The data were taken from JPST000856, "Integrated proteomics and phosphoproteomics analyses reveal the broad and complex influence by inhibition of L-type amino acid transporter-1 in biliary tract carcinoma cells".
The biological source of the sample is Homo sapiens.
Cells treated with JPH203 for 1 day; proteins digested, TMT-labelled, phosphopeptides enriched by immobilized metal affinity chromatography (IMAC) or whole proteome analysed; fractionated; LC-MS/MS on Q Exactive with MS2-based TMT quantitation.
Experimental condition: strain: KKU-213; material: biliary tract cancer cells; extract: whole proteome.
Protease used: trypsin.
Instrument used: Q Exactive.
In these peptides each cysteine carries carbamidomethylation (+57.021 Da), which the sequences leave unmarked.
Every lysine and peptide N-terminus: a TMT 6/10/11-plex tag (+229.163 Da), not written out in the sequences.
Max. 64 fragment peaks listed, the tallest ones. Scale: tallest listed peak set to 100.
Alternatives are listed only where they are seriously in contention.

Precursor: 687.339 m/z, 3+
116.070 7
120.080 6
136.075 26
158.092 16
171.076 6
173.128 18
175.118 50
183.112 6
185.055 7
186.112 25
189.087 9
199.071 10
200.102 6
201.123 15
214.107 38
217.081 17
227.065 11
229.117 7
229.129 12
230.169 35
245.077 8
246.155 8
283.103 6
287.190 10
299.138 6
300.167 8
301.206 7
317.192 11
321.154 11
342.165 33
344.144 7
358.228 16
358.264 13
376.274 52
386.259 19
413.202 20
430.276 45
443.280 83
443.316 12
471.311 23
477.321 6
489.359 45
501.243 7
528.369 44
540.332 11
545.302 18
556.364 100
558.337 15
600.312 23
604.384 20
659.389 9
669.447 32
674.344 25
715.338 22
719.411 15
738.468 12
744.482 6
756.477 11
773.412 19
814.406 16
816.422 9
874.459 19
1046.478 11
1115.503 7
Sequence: AGLSEEDDSLVDVYYR
Chance of being right: 99%
Modifications: only the fixed ones; Monoisotopic mass: 2058.9949 Da; Share of listed intensity explained: 26%; Cleavages seen: 11 of 15; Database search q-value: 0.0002; Protein: Protein RRP5 homolog (PDCD11, Q14690); Neutral mass: 2058.995 Da
Assignments:
* 136.075 = immonium Y
* 158.092 = y1-NH3
* 175.118 = y1
* 230.169 = tag ion
* 301.206 = b1
* 321.154 = y2-NH3
* 358.228 = b2
* 443.316 = a3
* 471.311 = b3
* 501.243 = y3
* 540.332 = b4-H2O
* 558.337 = b4
* 600.312 = y4
* 715.338 = y5
* 814.406 = y6
* 816.422 = b6
* 1046.478 = b8
* 1115.503 = b9-H2O
Looks chimeric with: GVGIISEGNETVEDIAAR (3+, m/z 687.03): y2 246.155, y3 317.192, b2 386.259, y4 430.276, b3 443.280, y5 545.302, b4 556.364, b5 669.447, y6 674.344, b6 756.477, y7 773.412, y8 874.459